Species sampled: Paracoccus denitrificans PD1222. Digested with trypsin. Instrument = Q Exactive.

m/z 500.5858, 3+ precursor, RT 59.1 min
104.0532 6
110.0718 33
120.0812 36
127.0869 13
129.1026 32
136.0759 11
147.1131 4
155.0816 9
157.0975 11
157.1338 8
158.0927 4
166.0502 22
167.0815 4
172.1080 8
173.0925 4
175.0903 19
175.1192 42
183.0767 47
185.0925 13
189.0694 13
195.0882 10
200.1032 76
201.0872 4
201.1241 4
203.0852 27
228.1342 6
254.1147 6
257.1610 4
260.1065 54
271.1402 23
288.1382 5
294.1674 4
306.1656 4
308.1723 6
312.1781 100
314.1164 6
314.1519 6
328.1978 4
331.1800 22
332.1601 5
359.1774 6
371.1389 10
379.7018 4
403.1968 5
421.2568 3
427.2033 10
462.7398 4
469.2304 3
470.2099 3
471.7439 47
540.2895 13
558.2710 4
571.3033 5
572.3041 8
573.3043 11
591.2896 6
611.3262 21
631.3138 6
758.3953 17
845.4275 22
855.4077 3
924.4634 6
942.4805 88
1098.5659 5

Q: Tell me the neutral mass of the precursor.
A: Mass (neutral) 1498.736 Da, computed as (m/z − 1.00728) × 3.

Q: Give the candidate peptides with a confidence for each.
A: AQAMGVPSFAIDHR (0.99)

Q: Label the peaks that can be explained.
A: 175.12 y1, 312.18 y2, 427.20 y3, 540.29 y4, 611.33 y5, 306.17 y5(2+), 758.40 y6, 379.70 y6(2+), 845.43 y7, 942.48 y8, 471.74 y8(2+), 1098.57 y10, 200.10 b2, 271.14 b3, 558.27 b6, 158.09 y1-NH3, 294.17 y2-H2O, 924.46 y8-H2O, 462.74 y8-H2O(2+), 183.08 b2-NH3, 254.11 b3-NH3, 172.11 a2, 129.10 int(GV-CO), 157.10 int(GV), 167.08 int(PS-H2O), 175.09 int(AM-CO), 185.09 int(PS), 189.07 int(MG), 203.09 int(AM), 260.11 int(AMG), 288.14 int(MGV), 314.15 int(PSF-H2O), 332.16 int(PSF), 359.18 int(AMGV), 403.20 int(PSFA), 631.31 int(PSFAID), 104.05 Imm-M, 110.07 Imm-H, 120.08 Imm-F

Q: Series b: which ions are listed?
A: b2, b3 and b6.

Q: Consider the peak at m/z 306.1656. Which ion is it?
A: m/z 306.1656 = y5(2+); the last 5 residues (AIDHR), charge 2+.

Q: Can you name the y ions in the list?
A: y1, y2, y3, y4, y5, y6, y7, y8 and y10.

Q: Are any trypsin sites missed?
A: It has none.